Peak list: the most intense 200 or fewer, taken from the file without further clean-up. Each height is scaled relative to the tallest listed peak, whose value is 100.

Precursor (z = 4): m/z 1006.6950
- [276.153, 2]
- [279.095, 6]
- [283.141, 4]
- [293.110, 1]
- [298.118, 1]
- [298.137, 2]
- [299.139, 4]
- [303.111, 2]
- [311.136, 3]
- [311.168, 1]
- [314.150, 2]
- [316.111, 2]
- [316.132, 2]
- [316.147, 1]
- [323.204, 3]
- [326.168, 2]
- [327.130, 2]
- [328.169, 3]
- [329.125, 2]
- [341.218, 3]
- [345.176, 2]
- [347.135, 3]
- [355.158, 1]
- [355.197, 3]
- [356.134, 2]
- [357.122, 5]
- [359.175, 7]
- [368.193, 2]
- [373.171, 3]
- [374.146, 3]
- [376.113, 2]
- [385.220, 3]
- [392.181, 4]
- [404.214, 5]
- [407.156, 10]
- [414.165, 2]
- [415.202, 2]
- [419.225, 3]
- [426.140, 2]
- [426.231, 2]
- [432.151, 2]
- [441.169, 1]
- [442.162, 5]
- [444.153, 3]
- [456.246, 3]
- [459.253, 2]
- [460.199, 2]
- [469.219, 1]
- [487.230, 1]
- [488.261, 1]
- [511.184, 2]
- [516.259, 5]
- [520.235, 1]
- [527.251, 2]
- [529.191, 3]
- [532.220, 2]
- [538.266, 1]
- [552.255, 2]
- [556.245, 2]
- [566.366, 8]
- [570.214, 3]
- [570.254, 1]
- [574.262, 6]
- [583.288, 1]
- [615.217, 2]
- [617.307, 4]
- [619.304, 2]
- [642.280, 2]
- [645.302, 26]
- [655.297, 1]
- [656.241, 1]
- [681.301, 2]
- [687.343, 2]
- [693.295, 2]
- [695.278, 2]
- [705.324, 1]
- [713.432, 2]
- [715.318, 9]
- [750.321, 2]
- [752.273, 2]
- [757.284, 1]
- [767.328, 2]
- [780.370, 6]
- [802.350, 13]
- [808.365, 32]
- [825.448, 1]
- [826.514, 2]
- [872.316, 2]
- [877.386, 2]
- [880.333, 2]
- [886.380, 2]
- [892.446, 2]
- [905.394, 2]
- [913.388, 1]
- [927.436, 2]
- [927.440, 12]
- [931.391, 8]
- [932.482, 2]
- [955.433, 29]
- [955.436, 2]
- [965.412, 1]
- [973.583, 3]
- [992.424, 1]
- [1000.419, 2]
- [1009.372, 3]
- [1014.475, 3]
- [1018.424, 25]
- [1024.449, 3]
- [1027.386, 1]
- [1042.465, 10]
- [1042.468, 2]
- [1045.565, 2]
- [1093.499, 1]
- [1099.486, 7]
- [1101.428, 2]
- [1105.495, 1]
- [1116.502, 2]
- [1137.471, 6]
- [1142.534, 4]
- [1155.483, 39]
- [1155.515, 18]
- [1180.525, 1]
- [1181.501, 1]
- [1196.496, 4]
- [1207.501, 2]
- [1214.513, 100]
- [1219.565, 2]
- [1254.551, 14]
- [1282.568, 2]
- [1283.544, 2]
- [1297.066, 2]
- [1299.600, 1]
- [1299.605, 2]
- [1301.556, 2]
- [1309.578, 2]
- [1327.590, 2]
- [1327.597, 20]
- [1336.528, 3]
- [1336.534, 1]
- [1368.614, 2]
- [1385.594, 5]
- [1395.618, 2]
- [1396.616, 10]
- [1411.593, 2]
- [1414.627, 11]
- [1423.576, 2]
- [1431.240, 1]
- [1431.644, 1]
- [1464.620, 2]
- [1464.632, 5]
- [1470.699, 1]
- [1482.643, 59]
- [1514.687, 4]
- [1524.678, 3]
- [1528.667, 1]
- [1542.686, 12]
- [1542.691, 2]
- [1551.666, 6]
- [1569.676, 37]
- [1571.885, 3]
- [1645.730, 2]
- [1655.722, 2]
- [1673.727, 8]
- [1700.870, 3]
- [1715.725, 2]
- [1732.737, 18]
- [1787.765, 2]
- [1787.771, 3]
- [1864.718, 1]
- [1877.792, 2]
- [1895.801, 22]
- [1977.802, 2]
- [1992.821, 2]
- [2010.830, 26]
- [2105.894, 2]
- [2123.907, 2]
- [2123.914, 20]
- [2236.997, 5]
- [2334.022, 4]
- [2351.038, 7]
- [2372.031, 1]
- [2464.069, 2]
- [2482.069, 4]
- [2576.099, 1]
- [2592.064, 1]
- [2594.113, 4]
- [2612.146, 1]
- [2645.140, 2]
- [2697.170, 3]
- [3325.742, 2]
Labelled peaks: 276.15: y2; 404.21: y3; 715.32: y5; 802.35: y6; 931.39: y7; 311.14: y7+++; 1018.42: y8; 1155.48: y9; 1254.55: y10; 1385.59: y11; 693.30: y11++; 1482.64: y12; 1569.68: y13; 1732.74: y14; 1895.80: y15; 2010.83: y16; 2123.91: y17; 2237.00: y18; 2351.04: y19; 2482.07: y20; 2697.17: y22; 1877.79: y31++; 385.22: b3; 516.26: b4; 645.30: b5; 808.37: b6; 955.43: b7; 1042.47: b8; 1099.49: b9; 1214.51: b10; 1327.60: b11; 1414.63: b12; 1542.69: b13; 1673.73: b14; 1787.77: b15; 913.39: y7-H2O; 1000.42: y8-H2O; 1137.47: y9-H2O; 1464.63: y12-H2O; 1551.67: y13-H2O; 1715.73: y14-NH3; 1992.82: y16-H2O; 2105.89: y17-H2O; 2334.02: y19-NH3; 2464.07: y20-H2O; 1297.07: y21-NH3++; 368.19: b3-NH3; 314.15: b5-H2O++; 469.22: b7-H2O++; 1024.45: b8-H2O; 1196.50: b10-H2O; 1309.58: b11-H2O; 655.30: b11-H2O++; 1396.62: b12-H2O; 1524.68: b13-H2O; 1655.72: b14-H2O; 488.26: a4; 617.31: a5; 780.37: a6; 927.44: a7; 1014.48: a8; 1299.60: a11; 1514.69: a13; 1645.73: a14; 279.10: internal-DY; 293.11: internal-EY; 298.14: internal-DIS-H2O; 303.11: internal-C(+71.04)Q; 316.13: internal-SPM; 316.15: internal-DIS; 328.17: internal-PMV; 329.13: internal-SQM-H2O; 341.22: internal-NLL; 347.14: internal-SQM; 359.18: internal-MNL; 373.17: internal-SGDI; 374.15: internal-QMN; 376.11: internal-DME; 392.18: internal-LDY; 407.16: internal-FSGD; 414.17: internal-YYS; 415.20: internal-SPMV; 432.15: internal-C(+71.04)QE; 441.17: internal-HSES; 442.16: internal-DYY; 456.25: internal-NLLD; 487.23: internal-QMNL; 529.19: internal-DYYS; 532.22: internal-RDME; 552.26: internal-PMVHS; 681.30: internal-PMVHSE
Peptide call: IRDMEYFSGDISQMNLLDYYSPMVHSESHC(+71.04)QEK [75%]; none of these [25%]
Observed mass: 4022.751 Da

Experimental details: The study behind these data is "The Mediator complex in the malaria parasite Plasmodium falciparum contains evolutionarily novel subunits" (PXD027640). Sample source (organism): Plasmodium falciparum 3D7. The study asks whether Plasmodium falciparum has a Mediator complex. It identifies interaction partners of the conserved Mediator subunit PfMed31 by co-immunoprecipitation of HA-tagged PfMed31 from parasites, followed by mass spectrometry. Only one pull-down run is deposited. Experimental condition: strain: 3D7; genotype: PfMed31 HA-tagged; treatment: bait: PfMed31-HA. Proteins were subjected to digestion with trypsin. Which instrument? Q Exactive.